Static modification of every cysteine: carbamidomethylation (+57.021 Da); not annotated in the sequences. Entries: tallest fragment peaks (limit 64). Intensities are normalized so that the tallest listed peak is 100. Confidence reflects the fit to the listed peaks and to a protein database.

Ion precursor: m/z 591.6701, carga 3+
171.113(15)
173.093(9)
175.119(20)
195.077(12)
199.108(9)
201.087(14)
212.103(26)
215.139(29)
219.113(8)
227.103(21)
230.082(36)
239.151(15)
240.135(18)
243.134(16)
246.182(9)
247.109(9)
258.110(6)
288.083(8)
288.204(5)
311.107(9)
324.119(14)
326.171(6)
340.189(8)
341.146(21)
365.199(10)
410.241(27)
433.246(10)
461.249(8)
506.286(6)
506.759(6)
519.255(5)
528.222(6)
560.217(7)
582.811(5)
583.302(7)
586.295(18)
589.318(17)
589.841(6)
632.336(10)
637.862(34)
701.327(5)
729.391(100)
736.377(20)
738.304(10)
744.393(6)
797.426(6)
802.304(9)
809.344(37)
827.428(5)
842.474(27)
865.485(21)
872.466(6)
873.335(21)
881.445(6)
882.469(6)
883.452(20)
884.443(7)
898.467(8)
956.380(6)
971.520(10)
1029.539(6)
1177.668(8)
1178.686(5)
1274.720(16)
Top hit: IEQKPPSKPEVFFVK (confidence 90%)
Formula: C85H133N19O22
Precursor neutral mass: 1771.988 Da
Order taken from the database: I1-E2, Q3-K4, P6-K8, P9-F13, V14-K15
Peak identities: y_2 246.182, y_7 865.485, y_7 2+ 433.246, y_10 1177.668, y_11 1274.720, y_11 2+ 637.862, b_2 243.134, a_2 215.139

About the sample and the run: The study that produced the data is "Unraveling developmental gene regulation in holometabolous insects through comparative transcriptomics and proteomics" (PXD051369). Origin (species): Bombyx mori. Experimental condition: material: whole animal; time: pupa, day 3 post-pupation; stage: pupa. The enzyme used for digestion was trypsin. Instrument: Orbitrap Exploris 480 (fragmentation by HCD).